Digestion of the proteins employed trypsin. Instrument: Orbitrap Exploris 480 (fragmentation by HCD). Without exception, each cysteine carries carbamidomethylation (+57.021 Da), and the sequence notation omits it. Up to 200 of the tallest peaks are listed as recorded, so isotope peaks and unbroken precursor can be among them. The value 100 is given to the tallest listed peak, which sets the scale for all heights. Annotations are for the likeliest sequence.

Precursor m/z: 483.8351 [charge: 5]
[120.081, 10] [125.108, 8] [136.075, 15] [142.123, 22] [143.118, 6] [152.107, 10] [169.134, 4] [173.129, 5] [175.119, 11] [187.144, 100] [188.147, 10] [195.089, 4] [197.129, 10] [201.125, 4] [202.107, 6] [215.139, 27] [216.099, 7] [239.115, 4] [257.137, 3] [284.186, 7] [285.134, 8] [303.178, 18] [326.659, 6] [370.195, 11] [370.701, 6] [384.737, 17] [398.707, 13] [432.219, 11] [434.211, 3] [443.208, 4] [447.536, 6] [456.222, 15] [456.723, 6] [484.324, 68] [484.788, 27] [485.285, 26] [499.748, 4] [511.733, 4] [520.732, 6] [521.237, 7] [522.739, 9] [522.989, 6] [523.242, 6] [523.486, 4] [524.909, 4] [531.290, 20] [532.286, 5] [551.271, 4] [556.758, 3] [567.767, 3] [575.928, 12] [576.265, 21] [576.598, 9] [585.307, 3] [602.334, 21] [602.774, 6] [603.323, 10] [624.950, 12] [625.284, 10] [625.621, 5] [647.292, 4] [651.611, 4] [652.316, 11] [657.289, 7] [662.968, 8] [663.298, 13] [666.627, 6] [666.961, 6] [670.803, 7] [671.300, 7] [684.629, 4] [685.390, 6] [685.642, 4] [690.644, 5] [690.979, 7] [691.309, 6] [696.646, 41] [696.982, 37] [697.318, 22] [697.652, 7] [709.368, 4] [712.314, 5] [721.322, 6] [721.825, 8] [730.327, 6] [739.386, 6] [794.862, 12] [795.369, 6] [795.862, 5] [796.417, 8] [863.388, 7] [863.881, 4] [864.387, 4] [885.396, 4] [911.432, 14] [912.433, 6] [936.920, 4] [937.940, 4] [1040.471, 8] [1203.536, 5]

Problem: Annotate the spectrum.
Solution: 175.119 y1 | 303.178 y2 | 432.219 y3 | 531.290 y4 | 602.334 y5 | 739.386 y6 | 370.195 y6 2+ | 796.417 y7 | 398.707 y7 2+ | 911.432 y8 | 456.222 y8 2+ | 1040.471 y9 | 520.732 y9 2+ | 1203.536 y10 | 670.803 y11 2+ | 447.536 y11 3+ | 721.322 y12 2+ | 794.862 y13 2+ | 863.388 y14 2+ | 575.928 y14 3+ | 936.920 y15 2+ | 624.950 y15 3+ | 662.968 y16 3+ | 696.646 y17 3+ | 215.139 b2 | 257.137 y4-H2O 2+ | 585.307 y5-NH3 | 511.733 y9-H2O 2+ | 712.314 y12-H2O 2+ | 197.129 b2-H2O | 187.144 a2 | 195.089 int. GH | 216.099 int. TN | 239.115 int. TH | 285.134 int. FH | 523.242 int. HFTH | 120.081 imm(F) | 136.075 imm(Y) | 188.147 a2 M+1 | 456.723 y8 2+ M+1 | 521.237 y9 2+ M+1 | 576.265 y14 3+ M+1 | 576.598 y14 3+ M+2 | 625.284 y15 3+ M+1 | 625.621 y15 3+ M+2 | 663.298 y16 3+ M+1 | 671.300 y11 2+ M+1 | 696.982 y17 3+ M+1 | 697.318 y17 3+ M+2 | 697.652 y17 3+ M+3 | 721.825 y12 2+ M+1 | 795.369 y13 2+ M+1 | 912.433 y8 M+1

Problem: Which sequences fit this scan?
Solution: LTLTNFHFTHYEN[Deamidated]GHAVEQR
Confidence: 99%

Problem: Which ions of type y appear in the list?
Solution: y1, y2, y3, y4, y5, y6, y7, y8, y9, y10, y11, y12, y13, y14, y15, y16 and y17.

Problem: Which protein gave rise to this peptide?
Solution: Arylamine N-acetyltransferase (nhoA, P77567, Escherichia coli), residues 215 to 234.

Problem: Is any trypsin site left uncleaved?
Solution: Zero missed sites.

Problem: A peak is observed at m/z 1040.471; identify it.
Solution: Ion: y9. m/z: 1040.471. Corresponds to the last 9 residues (ENGHAVEQR), charge 1+.